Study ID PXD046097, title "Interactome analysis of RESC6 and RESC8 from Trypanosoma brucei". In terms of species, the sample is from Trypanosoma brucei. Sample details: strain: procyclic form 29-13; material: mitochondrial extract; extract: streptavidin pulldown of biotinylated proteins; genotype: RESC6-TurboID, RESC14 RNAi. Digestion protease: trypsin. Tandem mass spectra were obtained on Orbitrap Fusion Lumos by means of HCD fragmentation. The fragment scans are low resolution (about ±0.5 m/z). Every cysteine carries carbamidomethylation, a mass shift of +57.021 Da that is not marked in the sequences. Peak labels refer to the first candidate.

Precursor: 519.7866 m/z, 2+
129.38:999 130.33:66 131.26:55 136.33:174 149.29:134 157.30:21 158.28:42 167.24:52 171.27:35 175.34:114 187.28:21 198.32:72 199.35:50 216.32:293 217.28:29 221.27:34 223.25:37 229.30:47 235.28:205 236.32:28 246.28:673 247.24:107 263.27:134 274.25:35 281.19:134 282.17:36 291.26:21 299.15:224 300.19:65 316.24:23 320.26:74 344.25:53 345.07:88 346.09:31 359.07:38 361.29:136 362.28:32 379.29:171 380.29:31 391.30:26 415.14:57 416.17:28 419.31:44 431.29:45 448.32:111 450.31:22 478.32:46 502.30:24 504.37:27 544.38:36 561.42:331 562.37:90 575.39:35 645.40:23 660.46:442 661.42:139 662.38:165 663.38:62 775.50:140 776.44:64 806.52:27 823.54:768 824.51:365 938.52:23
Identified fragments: 175.34: y(1), 246.28: y(2), 448.32: y(4), 561.42: y(5), 281.19: y(5)++, 660.46: y(6), 823.54: y(7), 216.32: b(2), 379.29: b(3), 478.32: b(4), 157.30: y(1)-H2O, 158.28: y(1)-NH3, 229.30: y(2)-NH3, 344.25: y(3)-NH3, 431.29: y(4)-NH3, 544.38: y(5)-NH3, 806.52: y(7)-NH3, 198.32: b(2)-H2O, 775.50: b(7)-H2O, 361.29: y(3) or b(3)-H2O, 136.33: Y immonium, 380.29: b(3) isotope, 562.37: y(5) isotope, 824.51: y(7) isotope
Candidate peptides:
1. SKYVLSDAR [0.99]
Calculated mass: 1037.5506 Da; Matched intensity: 56%; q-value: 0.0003; Protein: Uncharacterized protein (Tb10.26.0630, Q389K6); Position in protein: 84-92; Taxon: Trypanosoma brucei; Measured neutral mass: 1037.559 Da; Stretches of unproven order: S1-K2, S6-D7